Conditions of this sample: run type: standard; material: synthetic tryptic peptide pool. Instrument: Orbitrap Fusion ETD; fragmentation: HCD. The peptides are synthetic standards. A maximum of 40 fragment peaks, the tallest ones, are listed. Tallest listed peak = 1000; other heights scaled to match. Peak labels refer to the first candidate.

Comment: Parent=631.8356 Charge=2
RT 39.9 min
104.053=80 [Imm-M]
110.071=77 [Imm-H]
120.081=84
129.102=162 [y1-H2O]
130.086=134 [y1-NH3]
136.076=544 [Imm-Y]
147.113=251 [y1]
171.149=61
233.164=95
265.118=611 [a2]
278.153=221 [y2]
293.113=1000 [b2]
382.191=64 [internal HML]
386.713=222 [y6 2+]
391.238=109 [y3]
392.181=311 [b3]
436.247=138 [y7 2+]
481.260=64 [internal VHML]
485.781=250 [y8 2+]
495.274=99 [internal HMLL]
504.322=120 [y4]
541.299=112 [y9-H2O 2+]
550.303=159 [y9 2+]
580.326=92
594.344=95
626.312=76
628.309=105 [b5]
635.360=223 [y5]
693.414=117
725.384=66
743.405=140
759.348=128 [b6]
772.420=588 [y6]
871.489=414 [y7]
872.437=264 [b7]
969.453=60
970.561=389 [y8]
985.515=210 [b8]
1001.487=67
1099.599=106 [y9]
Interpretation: YEVVHMLLMK
Match confidence: 99%
Next best: none
Modifications: none
Chemical formula: C58H95N13O14S2
Monoisotopic mass: 1261.6563 Da
Precursor error: +0.3 ppm
Explained intensity: 88%
Backbone bonds with an ion: 9 of 9
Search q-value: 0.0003
Stretches of unproven order: none